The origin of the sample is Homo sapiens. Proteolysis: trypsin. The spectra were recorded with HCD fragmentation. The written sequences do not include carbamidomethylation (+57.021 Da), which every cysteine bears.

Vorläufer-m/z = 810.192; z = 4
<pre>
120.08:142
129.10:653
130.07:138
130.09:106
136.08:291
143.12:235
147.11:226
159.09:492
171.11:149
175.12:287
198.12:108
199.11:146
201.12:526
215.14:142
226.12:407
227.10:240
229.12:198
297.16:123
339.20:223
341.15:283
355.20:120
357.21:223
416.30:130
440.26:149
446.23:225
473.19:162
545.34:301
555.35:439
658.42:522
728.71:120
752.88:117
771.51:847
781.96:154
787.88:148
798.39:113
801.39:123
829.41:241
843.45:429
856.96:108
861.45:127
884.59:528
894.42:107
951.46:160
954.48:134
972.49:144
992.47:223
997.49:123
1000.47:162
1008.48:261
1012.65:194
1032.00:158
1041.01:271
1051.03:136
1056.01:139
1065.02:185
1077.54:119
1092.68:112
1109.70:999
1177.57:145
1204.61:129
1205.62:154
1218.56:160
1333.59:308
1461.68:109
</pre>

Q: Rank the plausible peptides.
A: DLDELSRYPEDKITPENLPQILLQ[Deamidated]LKR
Estimated confidence: 0.99

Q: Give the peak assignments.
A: 136.08 Y immonium; 171.11 internal TP-CO; 175.12 y1; 198.12 internal PQ-CO; 199.11 internal TP; 201.12 a2; 215.14 internal IT; 226.12 internal PQ; 227.10 internal PE; 229.12 b2; 339.20 internal LPQ; 341.15 internal PEN; 357.21 internal DKI; 416.30 y3; 473.19 b4; 545.34 y4; 555.35 y9++; 658.42 y5; 771.51 y6; 781.96 y13++; 787.88 b13++; 829.41 b7; 884.59 y7; 951.46 b16++; 992.47 b8; 1008.48 b17++; 1012.65 y8; 1056.01 b18-H2O++; 1065.02 b18++; 1092.68 y9-NH3; 1109.70 y9; 1177.57 b20++; 1218.56 b10; 1333.59 b11; 1461.68 b12

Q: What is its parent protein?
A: Matrin-3 (MATR3, P43243), residues 121 to 147.